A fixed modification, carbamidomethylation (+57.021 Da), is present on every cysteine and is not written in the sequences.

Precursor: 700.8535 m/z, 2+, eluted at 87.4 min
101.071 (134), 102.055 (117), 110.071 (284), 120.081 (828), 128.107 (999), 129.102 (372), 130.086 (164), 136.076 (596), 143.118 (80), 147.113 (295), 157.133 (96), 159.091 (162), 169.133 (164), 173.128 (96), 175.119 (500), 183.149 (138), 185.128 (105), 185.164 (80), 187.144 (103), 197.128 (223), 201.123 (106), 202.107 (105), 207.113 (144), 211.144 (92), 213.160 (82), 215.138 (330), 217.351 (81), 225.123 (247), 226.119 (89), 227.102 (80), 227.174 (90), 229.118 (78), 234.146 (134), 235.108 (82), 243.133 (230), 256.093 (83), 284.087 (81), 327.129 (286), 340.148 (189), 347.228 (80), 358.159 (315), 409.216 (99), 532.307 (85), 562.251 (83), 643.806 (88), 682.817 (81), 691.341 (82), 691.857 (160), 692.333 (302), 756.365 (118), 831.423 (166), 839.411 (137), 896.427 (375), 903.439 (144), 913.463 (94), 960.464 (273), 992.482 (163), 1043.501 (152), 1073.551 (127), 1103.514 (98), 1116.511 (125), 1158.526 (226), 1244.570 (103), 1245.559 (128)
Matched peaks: 102.055 is immonium E, 120.081 is immonium F, 136.076 is immonium Y, 175.119 is y1, 409.216 is y3, 692.333 is parent-NH3(2+), 756.365 is y6, 903.439 is y7, 992.482 is b8, 1103.514 is y9
Call: (fo)-RIAEFAFEYAR
How sure: 35%

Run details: The material is from Mus musculus. The enzyme used for digestion was trypsin. Fragmentation mode: HCD.